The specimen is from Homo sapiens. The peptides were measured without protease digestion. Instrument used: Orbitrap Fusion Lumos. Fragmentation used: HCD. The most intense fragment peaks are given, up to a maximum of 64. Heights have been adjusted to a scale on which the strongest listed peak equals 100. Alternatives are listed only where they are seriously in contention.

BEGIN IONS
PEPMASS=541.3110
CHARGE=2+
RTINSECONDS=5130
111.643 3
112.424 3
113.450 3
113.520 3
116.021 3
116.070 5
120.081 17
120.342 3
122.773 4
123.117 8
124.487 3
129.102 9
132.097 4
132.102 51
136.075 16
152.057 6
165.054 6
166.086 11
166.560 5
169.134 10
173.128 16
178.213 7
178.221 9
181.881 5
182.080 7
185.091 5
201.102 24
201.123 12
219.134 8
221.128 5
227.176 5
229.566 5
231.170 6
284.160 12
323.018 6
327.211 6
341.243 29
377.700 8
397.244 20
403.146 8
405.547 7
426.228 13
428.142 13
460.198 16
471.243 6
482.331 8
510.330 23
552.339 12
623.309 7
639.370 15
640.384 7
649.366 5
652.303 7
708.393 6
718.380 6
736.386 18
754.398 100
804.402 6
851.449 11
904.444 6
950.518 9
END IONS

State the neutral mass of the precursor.
Take the m/z, subtract 1.00728, multiply what remains by 2, and you get 1080.607 Da.

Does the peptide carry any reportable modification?
No modifications to list.

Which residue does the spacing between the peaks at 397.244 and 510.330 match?
The residue mass of leucine or isoleucine (L/I) is 113.084, which matches the gap of 113.086.

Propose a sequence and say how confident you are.
SPVLLEDPVL
Chance of being right: 98%

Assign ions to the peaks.
y1 at 132.102; y2 at 231.170; b2 at 185.091; b3 at 284.160; b4 at 397.244; b5 at 510.330; b6 at 639.370; b7 at 754.398; b8 at 851.449; b9 at 950.518; b7-H2O at 736.386; a5 at 482.331; internal-LL at 227.176; internal-LLED at 471.243; internal-PVLLE at 552.339

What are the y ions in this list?
y1 and y2.

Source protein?
Aldo-keto reductase family 1 member C1 (AKR1C1, Q04828), residues 232 to 241 (not unique: other genes encoding it, 3).

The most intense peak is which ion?
At m/z 754.398 the ion is b7, which denotes the first 7 residues (SPVLLED), charge 1+.

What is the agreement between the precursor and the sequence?
Using the theoretical m/z of 541.3106, one obtains an error of +0.7 ppm.